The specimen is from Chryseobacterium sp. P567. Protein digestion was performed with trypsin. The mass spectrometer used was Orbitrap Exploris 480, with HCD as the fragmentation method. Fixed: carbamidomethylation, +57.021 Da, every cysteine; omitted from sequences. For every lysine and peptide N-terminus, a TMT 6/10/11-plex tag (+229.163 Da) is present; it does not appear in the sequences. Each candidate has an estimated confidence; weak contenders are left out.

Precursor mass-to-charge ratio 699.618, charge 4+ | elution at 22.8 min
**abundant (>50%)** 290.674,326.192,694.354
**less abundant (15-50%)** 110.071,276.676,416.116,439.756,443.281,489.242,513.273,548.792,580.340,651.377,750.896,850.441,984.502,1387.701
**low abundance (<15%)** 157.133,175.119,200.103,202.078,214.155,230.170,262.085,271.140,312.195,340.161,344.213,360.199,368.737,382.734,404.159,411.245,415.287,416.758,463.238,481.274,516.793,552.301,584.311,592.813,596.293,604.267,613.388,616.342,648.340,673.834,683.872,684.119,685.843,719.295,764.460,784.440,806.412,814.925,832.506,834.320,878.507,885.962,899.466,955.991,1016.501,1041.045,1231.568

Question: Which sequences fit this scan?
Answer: NVHAIGGM[Oxidation]AAQIPVKDDDEANR 99%

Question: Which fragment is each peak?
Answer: immonium H at 110.071 | y1 at 175.119 | int. AQ at 200.103 | intact tag at 230.170 | int. GGM[Oxidation] at 262.085 | int. AAQ at 271.140 | b3++ at 290.674 | b4++ at 326.192 | b1 at 344.213 | y3 at 360.199 | b5++ at 382.734 | b6++ at 411.245 | a2 at 415.287 | b7++ at 439.756 | b2 at 443.281 | y10+++ at 463.238 | y4 at 489.242 | b8++ at 513.273 | b9++ at 548.792 | b3 at 580.340 | b10++ at 584.311 | y8++ at 596.293 | y5 at 604.267 | b11++ at 648.340 | b4 at 651.377 | y10-NH3++ at 685.843 | y10++ at 694.354 | y6 at 719.295 | y11++ at 750.896 | b5 at 764.460 | int. PVKDD at 784.440 | y12-NH3++ at 806.412 | y12++ at 814.925 | y7 at 834.320 | y13++ at 850.441 | b7 at 878.507 | y14++ at 885.962 | int. PVKDDD at 899.466 | y17-CH4SO++ at 984.502 | y17++ at 1016.501 | y10 at 1387.701

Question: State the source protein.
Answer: Malate synthase (aceB, A0AAD0YVL5, Chryseobacterium indologenes), residues 317 to 338.

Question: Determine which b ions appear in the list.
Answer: b1, b2, b3, b4, b5, b6, b7, b8, b9, b10 and b11.

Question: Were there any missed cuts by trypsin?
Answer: 1 (after K15).

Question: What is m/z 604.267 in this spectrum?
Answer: The ion y5 gives the peak at m/z 604.267; it corresponds to the last 5 residues (DEANR), charge 1+.